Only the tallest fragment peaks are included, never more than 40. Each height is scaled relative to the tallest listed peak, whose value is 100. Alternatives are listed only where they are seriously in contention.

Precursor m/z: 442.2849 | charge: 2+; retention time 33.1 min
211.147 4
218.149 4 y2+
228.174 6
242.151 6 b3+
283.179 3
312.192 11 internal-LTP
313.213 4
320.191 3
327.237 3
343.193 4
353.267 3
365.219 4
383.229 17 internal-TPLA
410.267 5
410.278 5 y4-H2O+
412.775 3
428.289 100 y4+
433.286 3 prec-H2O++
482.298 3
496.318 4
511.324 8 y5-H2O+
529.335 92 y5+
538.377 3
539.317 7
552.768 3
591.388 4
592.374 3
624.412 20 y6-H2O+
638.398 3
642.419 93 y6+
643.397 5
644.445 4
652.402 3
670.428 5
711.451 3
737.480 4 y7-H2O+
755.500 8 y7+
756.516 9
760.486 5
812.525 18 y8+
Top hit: AGLLTPLAK
Assignment confidence: 0.99
Other contenders: none found
Mods: none
Elemental formula: C41H74N10O11
Precursor mass error: +1.6 ppm
Intensity explained: 79%
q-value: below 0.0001
From protein: 3-methylmercaptopropionyl-CoA dehydrogenase (BruAb1_0435, Q57EV3)

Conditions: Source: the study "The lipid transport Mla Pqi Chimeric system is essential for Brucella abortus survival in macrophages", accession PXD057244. Source species: Brucella abortus. The sample: material: cell lysate; extract: Strep-tag affinity pull-down of MpcA (MagStrep XT beads). Protein digestion was performed with trypsin. Which instrument? timsTOF Pro.